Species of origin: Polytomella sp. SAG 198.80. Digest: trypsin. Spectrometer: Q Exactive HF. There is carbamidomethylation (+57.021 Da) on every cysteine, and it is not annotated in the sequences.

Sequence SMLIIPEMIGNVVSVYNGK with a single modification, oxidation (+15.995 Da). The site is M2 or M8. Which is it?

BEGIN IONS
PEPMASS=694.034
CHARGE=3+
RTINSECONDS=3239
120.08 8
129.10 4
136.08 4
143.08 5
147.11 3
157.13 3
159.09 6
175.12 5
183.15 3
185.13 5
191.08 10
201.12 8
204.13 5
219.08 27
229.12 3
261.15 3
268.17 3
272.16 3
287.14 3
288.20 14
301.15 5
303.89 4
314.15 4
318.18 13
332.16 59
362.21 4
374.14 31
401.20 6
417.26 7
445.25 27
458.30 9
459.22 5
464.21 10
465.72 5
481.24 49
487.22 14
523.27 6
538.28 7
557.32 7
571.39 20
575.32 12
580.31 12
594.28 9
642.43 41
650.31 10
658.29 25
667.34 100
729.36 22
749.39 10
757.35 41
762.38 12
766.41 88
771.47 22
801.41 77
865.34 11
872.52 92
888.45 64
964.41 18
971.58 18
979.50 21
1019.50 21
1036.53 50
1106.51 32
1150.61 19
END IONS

Result: site M8, SMLIIPEM(+15.99)IGNVVSVYNGK. Localization to M8 is in line with b2 at 219.08, b3 at 332.16 and b4 at 445.25; localization to M2 is not.

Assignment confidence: 99%
Marked peaks: 147.11 = y1; 204.13 = y2; 318.18 = y3; 481.24 = y4; 580.31 = y5; 667.34 = y6; 766.41 = y7; 1036.53 = y10; 575.32 = y11++; 219.08 = b2; 332.16 = b3; 445.25 = b4; 129.10 = y1-H2O; 301.15 = y3-NH3; 464.21 = y4-NH3; 650.31 = y6-NH3; 749.39 = y7-NH3; 314.15 = b3-H2O; 191.08 = a2; 417.26 = a4; 374.14 = internal PEM(+15.99); 487.22 = internal IPEM(+15.99); 658.29 = internal PEM(+15.99)IGN; 136.08 = Y immonium